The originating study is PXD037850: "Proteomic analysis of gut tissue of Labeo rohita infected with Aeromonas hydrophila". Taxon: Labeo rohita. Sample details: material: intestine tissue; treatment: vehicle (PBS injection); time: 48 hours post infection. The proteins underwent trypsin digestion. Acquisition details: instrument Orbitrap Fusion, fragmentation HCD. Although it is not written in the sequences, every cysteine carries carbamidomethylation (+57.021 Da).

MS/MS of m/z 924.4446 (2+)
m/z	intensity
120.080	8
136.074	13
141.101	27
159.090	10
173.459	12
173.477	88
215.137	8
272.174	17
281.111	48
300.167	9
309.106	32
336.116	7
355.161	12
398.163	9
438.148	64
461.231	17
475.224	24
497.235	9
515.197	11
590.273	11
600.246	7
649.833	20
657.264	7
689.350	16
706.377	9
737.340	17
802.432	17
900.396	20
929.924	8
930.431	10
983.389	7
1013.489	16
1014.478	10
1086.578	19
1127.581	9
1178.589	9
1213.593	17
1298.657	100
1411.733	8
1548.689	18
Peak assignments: {"immonium F": 120.080, "immonium Y": 136.074, "immonium W": 159.090, "a2": 272.174, "b2": 300.167, "DGY internal": 336.116, "y4": 461.231, "y5": 590.273, "y6": 737.340, "y7": 900.396, "y8": 1013.489, "y10": 1213.593, "y13": 1548.689}
Putative IDs:
1. LWDGYSLLYFEGQEK (0.99)
PTMs: none | Chemical formula: C88H122N18O26 | Bond coverage: 7 of 14 | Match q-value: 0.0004 | Protein match: Collagen alpha-2(IV) chain-like protein (ROHU_029126, A0A498LX83) | Position in protein: 1335-1349 | Observed mass: 1846.875 Da | Order taken from the database: L1-W2, D3-Y5, S6-L7, G12-K15